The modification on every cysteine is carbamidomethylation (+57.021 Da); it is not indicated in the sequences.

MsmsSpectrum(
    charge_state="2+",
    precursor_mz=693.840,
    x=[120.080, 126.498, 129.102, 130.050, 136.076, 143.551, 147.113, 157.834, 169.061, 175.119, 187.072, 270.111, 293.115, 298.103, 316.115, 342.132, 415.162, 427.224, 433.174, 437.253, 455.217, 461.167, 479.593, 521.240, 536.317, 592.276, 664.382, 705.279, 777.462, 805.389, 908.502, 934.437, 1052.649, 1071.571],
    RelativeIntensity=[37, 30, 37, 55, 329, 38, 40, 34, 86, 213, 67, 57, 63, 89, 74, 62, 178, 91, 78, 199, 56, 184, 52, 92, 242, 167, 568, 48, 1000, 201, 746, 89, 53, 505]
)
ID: EGEYMLQVYVR
Conf.: 99%
Formula: C62H95N15O19S
Calculated monoisotopic mass: 1385.6649 Da
Intensity explained: 74%
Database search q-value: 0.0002
Ions assigned: [(175.119, "y1"), (437.253, "y3"), (536.317, "y4"), (664.382, "y5"), (777.462, "y6"), (908.502, "y7"), (1071.571, "y8"), (187.072, "b2"), (316.115, "b3"), (169.061, "b2-H2O"), (298.103, "b3-H2O"), (461.167, "b4-H2O"), (293.115, "int(EY)"), (136.076, "imm Y")]

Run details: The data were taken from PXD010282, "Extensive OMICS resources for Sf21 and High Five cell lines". The study covers Spodoptera frugiperda and Trichoplusia ni. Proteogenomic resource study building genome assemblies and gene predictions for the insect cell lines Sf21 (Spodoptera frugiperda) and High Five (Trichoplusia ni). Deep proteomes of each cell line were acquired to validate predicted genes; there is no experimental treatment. Recorded for this sample: strain: High Five; material: cells; extract: tryptic peptides, high pH reversed-phase prefractionated; method: MaxQuant Andromeda peak list, HCD FTMS. Proteins were subjected to digestion with trypsin. The software merged each recognised isotope cluster into one peak at charge 1.